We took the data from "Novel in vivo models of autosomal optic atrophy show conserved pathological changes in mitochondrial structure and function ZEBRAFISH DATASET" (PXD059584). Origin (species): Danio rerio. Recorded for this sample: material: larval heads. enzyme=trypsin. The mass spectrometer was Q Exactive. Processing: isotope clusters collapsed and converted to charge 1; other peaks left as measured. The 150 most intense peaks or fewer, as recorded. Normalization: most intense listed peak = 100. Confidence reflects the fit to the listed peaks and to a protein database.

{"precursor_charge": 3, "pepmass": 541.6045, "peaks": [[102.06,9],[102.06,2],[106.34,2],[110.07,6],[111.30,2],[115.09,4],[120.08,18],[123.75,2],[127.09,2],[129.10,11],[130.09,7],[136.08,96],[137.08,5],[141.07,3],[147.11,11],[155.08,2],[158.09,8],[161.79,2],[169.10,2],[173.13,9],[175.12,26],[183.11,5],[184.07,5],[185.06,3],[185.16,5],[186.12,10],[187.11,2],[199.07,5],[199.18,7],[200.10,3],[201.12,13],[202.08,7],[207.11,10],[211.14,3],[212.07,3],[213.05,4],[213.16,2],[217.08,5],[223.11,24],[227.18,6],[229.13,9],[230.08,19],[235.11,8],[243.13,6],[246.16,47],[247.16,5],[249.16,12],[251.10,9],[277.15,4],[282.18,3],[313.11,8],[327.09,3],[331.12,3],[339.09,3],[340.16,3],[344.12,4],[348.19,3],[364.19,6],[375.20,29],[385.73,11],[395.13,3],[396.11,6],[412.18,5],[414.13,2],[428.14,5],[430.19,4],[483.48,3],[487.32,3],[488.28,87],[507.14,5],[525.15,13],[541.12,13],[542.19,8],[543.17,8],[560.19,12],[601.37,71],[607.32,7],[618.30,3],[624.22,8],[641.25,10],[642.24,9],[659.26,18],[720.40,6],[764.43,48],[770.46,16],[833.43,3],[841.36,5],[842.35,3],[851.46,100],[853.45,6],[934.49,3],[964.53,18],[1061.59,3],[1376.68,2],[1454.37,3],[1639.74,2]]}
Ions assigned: 175.12: y1 | 246.16: y2 | 375.20: y3 | 488.28: y4 | 601.37: y5 | 764.43: y6 | 851.46: y7 | 230.08: b2 | 344.12: b4 | 560.19: b6 | 659.26: b7 | 158.09: y1-NH3 | 229.13: y2-NH3 | 212.07: b2-H2O | 213.05: b2-NH3 | 327.09: b4-NH3 | 414.13: b5-NH3 | 641.25: b7-H2O | 642.24: b7-NH3 | 841.36: b9-H2O | 842.35: b9-NH3 | 202.08: a2 | 173.13: internal IS-CO | 183.11: internal IS-H2O | 185.16: internal VI-CO | 199.07: internal SE-H2O | 199.18: internal IL-CO | 201.12: internal IS | 213.16: internal VI | 217.08: internal SE | 223.11: internal SY-CO | 227.18: internal IL | 243.13: internal LE | 249.16: internal YI-CO | 251.10: internal SY | 277.15: internal YI | 331.12: internal GGSE | 364.19: internal ISY | 102.06: imm. E | 136.08: imm. Y | 137.08: imm. Y 13C | 247.16: y2 13C
Match: NDGGSEVISYILEAR, very high
Elemental formula: C69H111N19O26
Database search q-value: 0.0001
Protein match: Titin isoform X1 (ttn.1, A0AC58GHJ4)
Location: 11021-11035
Neutral mass: 1621.792 Da
Order not shown by the fragments: N1-D2, S5-E6